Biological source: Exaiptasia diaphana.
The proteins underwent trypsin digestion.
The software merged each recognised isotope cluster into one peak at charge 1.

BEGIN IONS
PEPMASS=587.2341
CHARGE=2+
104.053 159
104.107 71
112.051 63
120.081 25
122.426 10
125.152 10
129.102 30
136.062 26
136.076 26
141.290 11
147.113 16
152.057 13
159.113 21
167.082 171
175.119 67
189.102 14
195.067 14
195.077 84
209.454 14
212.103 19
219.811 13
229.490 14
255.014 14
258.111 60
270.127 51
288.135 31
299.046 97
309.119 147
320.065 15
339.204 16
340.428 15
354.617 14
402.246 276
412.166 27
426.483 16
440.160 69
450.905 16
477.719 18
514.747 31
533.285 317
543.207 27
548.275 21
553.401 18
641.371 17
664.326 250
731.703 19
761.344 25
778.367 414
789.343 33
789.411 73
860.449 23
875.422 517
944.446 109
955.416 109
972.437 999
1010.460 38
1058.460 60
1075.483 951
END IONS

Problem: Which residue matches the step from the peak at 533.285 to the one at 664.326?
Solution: The separation is 131.041, consistent with methionine (M) at residue mass 131.040.

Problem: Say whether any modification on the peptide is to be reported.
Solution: Yes. To report: phosphorylation on S2.

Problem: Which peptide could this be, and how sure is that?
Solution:
  MS(+79.97)PNMMGGIR 99%

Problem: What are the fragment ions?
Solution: {"imm. M": 104.053, "y1": 175.119, "b2": 299.046, "y4": 402.246, "b4-H3PO4": 412.166, "y5": 533.285, "b5-H3PO4": 543.207, "y6": 664.326, "y7-NH3": 761.344, "y7": 778.367, "y8": 875.422, "y9-H3PO4": 944.446}